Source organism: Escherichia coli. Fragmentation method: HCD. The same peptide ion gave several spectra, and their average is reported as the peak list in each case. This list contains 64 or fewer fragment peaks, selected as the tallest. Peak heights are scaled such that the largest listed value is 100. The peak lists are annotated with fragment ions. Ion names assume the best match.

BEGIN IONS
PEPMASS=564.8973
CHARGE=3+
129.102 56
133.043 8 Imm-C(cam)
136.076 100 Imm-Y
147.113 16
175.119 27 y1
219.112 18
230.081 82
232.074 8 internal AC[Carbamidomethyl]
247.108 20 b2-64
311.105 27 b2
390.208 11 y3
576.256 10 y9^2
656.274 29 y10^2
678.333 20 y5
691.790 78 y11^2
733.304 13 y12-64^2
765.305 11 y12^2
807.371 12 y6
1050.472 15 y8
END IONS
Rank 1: YM[Oxidation]AC[Carbamidomethyl]TNEEC[Carbamidomethyl]KNTR
Match probability: 0.99
Mods: oxidation on M2, carbamidomethylation on C4 and carbamidomethylation on C9
Elemental formula: C65H105N21O26S3
Intensity explained: 69%
Bonds covered: 9 of 12
Source protein: DNA topoisomerase 1 (topA, P06612)
Taxon: Escherichia coli